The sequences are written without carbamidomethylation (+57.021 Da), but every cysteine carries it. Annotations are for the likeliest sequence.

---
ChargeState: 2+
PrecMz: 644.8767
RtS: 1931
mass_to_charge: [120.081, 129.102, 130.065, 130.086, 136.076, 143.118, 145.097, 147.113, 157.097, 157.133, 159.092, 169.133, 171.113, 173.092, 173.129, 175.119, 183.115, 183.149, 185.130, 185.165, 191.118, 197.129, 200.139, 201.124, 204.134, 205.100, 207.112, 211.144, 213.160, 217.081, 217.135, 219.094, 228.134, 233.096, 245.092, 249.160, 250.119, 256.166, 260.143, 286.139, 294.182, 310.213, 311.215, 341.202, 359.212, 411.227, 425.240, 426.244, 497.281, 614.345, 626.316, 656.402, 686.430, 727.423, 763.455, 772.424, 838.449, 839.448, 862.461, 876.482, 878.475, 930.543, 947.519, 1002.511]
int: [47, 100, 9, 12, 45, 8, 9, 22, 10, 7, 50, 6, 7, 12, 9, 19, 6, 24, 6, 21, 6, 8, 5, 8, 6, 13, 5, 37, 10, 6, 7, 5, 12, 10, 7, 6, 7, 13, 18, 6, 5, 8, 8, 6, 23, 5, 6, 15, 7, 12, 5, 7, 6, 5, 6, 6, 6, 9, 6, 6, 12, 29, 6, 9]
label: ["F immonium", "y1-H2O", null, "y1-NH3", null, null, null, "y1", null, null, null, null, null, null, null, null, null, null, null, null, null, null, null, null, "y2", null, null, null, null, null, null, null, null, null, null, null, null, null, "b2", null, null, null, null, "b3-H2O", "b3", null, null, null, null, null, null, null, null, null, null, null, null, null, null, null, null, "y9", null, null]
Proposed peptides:
* MKVPFGIAQIGK (confidence 90%)
Modifications: none
Share of listed intensity explained: 32%
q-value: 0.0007
Measured neutral mass: 1287.739 Da

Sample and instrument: The digesting enzyme was trypsin. Run on Q Exactive HF, fragmented with HCD.